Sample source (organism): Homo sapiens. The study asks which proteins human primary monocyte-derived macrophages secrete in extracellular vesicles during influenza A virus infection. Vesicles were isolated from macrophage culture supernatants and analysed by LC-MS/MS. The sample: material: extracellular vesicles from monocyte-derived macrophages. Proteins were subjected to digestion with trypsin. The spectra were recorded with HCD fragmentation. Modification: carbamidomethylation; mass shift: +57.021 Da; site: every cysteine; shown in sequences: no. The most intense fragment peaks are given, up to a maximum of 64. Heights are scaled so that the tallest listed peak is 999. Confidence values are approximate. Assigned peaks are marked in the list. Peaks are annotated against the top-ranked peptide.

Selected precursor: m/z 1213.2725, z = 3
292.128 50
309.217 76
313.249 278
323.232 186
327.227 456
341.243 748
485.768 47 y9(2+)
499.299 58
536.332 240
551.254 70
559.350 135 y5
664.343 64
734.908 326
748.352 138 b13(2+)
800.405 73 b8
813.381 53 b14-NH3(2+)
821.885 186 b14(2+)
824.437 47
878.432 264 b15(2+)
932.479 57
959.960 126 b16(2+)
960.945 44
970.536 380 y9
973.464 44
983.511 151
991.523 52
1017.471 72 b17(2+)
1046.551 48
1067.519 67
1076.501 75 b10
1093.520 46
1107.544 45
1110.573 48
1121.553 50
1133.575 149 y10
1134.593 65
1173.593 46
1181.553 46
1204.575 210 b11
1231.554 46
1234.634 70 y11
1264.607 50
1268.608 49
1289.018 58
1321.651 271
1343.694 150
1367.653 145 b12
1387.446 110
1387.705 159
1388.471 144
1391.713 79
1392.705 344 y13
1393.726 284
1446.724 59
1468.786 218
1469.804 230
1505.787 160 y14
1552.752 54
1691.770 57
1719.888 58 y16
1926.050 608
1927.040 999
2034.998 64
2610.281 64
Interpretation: ARPGMVSTFEQYQFLYDVIASTYPAQN[Deamidated]GQVKK, probability 0.95 / ARPGMVSTFEQYQFLYDVIASTYPAQ[Deamidated]NGQVKK, probability 0.05
The fragments leave the site open.
Mods: deamidation on N27; Source protein: Receptor-type tyrosine-protein phosphatase C (PTPRC, P08575); Taxon: Homo sapiens; Residues whose order the peaks leave open: A1-T8, F9-E10, A20-S21, P24-N27, G28-K32